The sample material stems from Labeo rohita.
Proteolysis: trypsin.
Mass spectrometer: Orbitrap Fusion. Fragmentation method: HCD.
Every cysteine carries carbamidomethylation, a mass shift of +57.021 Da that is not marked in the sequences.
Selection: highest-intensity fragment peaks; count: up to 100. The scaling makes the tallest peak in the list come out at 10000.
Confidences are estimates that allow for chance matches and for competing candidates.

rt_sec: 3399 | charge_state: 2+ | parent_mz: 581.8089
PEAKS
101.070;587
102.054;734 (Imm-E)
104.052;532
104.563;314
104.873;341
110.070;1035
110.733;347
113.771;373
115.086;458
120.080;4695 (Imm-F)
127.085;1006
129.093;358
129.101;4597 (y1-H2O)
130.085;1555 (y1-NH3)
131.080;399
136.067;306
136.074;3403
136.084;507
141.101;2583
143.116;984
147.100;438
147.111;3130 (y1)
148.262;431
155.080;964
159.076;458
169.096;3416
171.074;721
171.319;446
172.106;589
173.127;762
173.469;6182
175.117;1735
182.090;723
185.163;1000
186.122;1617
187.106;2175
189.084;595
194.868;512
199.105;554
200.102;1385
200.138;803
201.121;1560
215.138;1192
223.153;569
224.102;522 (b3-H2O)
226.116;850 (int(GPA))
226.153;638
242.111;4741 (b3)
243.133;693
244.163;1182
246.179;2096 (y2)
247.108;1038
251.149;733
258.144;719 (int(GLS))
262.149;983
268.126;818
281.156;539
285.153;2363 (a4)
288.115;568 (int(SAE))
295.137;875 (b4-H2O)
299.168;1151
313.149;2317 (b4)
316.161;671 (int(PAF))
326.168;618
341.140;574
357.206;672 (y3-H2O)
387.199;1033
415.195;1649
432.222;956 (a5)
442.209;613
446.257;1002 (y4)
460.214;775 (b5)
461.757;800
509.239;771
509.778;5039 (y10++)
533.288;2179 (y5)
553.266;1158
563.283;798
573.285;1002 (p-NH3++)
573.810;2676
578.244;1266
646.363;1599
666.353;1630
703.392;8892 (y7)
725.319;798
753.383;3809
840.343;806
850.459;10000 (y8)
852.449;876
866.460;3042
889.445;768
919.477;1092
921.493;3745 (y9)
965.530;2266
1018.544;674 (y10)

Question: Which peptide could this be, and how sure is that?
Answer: SGPAFGLSAEVK
Certainty: 0.99
Alternative assignments: none found

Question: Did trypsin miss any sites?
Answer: It has none.

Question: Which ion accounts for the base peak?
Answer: At m/z 850.459 the ion is y8, which denotes the last 8 residues (FGLSAEVK), charge 1+.